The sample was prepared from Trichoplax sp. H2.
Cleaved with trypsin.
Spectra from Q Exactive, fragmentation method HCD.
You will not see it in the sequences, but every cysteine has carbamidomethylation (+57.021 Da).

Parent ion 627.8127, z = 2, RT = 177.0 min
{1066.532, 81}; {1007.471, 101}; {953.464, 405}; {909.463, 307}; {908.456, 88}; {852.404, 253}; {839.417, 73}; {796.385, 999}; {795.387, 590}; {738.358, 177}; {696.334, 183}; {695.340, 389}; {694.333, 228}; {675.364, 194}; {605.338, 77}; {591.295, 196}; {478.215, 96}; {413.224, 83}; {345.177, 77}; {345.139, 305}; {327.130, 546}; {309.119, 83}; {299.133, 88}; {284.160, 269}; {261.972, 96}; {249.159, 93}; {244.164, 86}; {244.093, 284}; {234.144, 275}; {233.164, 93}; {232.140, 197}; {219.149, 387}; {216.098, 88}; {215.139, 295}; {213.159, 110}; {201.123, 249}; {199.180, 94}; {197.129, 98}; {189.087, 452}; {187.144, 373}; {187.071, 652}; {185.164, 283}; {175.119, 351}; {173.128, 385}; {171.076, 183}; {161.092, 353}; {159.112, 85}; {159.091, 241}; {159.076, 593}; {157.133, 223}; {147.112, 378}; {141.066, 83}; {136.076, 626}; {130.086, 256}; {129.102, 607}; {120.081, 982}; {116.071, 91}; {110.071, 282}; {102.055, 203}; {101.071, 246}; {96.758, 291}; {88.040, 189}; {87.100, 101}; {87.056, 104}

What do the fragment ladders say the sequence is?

Charge 2+ and m/z 627.8127 put the neutral mass of the precursor at 1253.611 Da.

y ladder, starting at 19.018 for water plus a proton, read from the C-terminus:
y1 147.112: +128.094 = K
y2 234.144: +87.032 = S
y4 478.215: +244.071 = tentatively D + E, or M(+15.99) + P, order unknown
y5 591.295: +113.080 = L/I
y6 738.358: +147.063 = F
y7 852.404: +114.046 = N
y8 953.464: +101.060 = T
y9 1066.532: +113.068 = L/I
From the last y ion to the whole peptide (MH+): 188.09 = tentatively S + T, order unknown

These steps get as far as [188.09 Da]LTNFL[244.071 Da]SK, leaving the gaps open. L = Leu or Ile.

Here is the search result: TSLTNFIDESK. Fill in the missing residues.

TS accounts for the 188.09 gap (calc. 188.080).
DE accounts for the 244.071 gap (calc. 244.070).
Peptide mass: 1253.614 Da (calculated).

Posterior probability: 0.99
Ion assignments: 87.056 = immonium N | 88.040 = immonium D | 102.055 = immonium E | 120.081 = immonium F | 129.102 = y1-H2O | 130.086 = y1-NH3 | 147.112 = y1 | 161.092 = a2 | 171.076 = b2-H2O | 189.087 = b2 | 234.144 = y2 | 284.160 = b3-H2O | 345.177 = y3-H2O | 478.215 = y4 | 591.295 = y5 | 738.358 = y6 | 852.404 = y7 | 953.464 = y8 | 1066.532 = y9